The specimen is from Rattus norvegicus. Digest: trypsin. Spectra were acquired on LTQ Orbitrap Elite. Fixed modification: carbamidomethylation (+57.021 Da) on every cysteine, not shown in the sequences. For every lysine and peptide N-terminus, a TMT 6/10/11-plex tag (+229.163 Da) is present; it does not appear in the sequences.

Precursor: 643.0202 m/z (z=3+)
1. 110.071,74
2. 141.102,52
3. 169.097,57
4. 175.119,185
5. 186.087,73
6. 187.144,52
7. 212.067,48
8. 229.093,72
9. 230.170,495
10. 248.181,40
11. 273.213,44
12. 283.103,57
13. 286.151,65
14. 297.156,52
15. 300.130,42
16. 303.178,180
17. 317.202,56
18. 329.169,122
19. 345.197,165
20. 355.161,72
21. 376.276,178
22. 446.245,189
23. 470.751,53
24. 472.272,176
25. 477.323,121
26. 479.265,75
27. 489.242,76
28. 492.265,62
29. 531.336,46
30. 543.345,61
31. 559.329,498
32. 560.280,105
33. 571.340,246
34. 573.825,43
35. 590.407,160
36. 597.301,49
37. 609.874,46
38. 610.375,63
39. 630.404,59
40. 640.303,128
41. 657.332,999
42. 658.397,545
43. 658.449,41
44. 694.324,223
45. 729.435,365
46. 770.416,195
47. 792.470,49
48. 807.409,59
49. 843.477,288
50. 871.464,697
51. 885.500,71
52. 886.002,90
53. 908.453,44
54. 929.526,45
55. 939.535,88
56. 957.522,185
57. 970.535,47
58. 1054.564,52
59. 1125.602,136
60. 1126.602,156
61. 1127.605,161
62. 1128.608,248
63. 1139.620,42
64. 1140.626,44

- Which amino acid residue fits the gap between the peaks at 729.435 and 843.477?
  Peak-to-peak difference 114.042; matches asparagine (N), residue mass 114.043.

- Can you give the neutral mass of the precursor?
  1926.039 Da [(m/z − 1.00728) × 3].

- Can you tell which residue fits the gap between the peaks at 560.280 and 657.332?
  A difference of 97.052 is observed; it matches proline (P), residue mass 97.053.

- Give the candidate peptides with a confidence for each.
  1. SELVANNVTLPAGEQR 0.99

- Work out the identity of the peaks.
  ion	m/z
y1	175.119
y2	303.178
y4	489.242
y5	560.280
y6	657.332
y6++	329.169
y7	770.416
y8	871.464
y9	970.535
b1	317.202
b2	446.245
b3	559.329
b4	658.397
b5	729.435
b6	843.477
b7	957.522
y2-NH3	286.151
y6-NH3	640.303
b9-H2O	1139.620
a3	531.336
a4	630.404
a7	929.526
PA-CO internal	141.102
PA internal	169.097
AN internal	186.087
NN internal	229.093
ANN internal	300.130
PAGE internal	355.161
whole tag	230.170
b9-H2O M+1	1140.626

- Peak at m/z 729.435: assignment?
  m/z 729.435: b5, the first 5 residues (SELVA), charge 1+.